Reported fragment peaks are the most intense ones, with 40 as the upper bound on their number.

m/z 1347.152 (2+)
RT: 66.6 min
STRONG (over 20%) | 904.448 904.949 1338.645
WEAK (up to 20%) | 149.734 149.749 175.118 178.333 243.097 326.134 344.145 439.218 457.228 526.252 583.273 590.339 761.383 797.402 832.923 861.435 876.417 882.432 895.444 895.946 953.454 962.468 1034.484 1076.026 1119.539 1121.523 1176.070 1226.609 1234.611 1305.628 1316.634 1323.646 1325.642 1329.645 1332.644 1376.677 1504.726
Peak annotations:
m/z 175.118: y1
m/z 590.339: y5
m/z 761.383: y16++
m/z 904.448: y20++
m/z 243.097: b2
m/z 344.145: b3
m/z 457.228: b4
m/z 876.417: y8-NH3
m/z 1034.484: y10-NH3
m/z 1121.523: y11-NH3
m/z 1234.611: y12-NH3
m/z 1305.628: y13-NH3
m/z 1376.677: y14-NH3
m/z 1504.726: y16-NH3
m/z 895.444: y20-H2O++
m/z 953.454: y21-NH3++
m/z 326.134: b3-H2O
m/z 439.218: b4-H2O
m/z 526.252: b5-H2O
m/z 583.273: b6-H2O
m/z 1338.645: p-NH3++
m/z 895.946: y20-H2O++ M+1
m/z 904.949: y20++ M+1
Leading candidate: [Acetyl]-AETLSGLGDSGAAGAAALSSASSETGTRR
Confidence in the match: fairly confident, 90%
Could also be: none
Molecular formula: C107H181N35O46 | Monoisotopic mass: 2692.2900 Da | Explained intensity: 76% | Backbone bonds with an ion: 7 of 28 | Protein match: Scaffold attachment factor B1 (SAFB, Q15424) | Residues: 2-30 | Species: Homo sapiens | Measured neutral mass: 2692.289 Da

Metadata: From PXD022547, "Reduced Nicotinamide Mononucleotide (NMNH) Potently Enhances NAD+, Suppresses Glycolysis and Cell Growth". The sample originates from Homo sapiens. Conditions of this sample: material: cultured cells. Digestion enzyme: trypsin. The instrument in this experiment was Orbitrap Fusion Lumos; ions were fragmented by HCD.